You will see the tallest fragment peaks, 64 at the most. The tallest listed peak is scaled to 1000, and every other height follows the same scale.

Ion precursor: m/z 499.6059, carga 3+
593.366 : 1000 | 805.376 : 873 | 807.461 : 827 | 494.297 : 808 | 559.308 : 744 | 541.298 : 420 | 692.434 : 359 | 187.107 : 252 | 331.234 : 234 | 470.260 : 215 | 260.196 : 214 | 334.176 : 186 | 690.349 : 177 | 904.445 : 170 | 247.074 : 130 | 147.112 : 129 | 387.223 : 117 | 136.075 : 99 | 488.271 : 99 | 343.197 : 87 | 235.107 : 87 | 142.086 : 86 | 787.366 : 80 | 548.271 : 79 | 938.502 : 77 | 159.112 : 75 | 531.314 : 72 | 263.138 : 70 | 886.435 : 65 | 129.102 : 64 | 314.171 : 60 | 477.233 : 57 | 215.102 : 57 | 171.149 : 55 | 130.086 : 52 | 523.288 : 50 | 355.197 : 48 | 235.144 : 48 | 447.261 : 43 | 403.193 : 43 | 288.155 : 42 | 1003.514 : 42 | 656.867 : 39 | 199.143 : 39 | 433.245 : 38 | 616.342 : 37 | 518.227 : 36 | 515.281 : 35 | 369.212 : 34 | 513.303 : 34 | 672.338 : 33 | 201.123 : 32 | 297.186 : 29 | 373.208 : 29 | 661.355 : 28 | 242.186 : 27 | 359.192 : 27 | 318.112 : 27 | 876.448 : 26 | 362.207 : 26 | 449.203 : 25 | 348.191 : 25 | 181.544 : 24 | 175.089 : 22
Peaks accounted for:
147.112 y1 +K
260.196 y2 +L
331.234 y3 +A
494.297 y4 +Y
593.366 y5 +V
297.186 y5(2+)
692.434 y6 +V
807.461 y7 +D
938.502 y8 +M
288.155 b2 +K[+58.0055]T
387.223 b3 +V
488.271 b4 +T
559.308 b5 +A
690.349 b6 +M
805.376 b7 +D
403.193 b7(2+)
904.445 b8 +V
1003.514 b9 +V
129.102 y1-H2O
130.086 y1-NH3
242.186 y2-H2O
369.212 b3-H2O
470.260 b4-H2O
541.298 b5-H2O
672.338 b6-H2O
787.366 b7-H2O
886.435 b8-H2O
159.112 a1
531.314 a5
876.448 a8
171.149 int VV-CO
187.107 int DV-CO
199.143 int VV
201.123 int TV
215.102 int DV
235.107 int YA
235.144 int VY-CO
247.074 int MD
263.138 int VY
314.171 int DVV
318.112 int AMD
334.176 int VYA
348.191 int YAL
362.207 int VVY
373.208 int TVTA
433.245 int VVYA
447.261 int VYAL
477.233 int DVVY
136.075 imm Y
Suggested sequence: K[+58.0055]TVTAMDVVYALK (prob. 75%)
Neutral mass: 1495.796 Da

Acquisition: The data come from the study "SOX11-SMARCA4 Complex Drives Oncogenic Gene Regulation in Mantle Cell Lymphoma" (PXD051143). Organism: Homo sapiens. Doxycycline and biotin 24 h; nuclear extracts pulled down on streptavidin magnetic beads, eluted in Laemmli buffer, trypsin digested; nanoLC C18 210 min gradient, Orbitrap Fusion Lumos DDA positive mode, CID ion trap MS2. The sample: strain: JVM2; material: nuclear protein extract; genotype: BioID2 only (control); treatment: doxycycline 0.1 ug/mL and biotin 50 uM; time: 24 h; extract: streptavidin pull-down of biotinylated proteins. The proteins underwent trypsin digestion. The mass spectrometer used was Orbitrap Fusion Lumos, with HCD as the fragmentation method.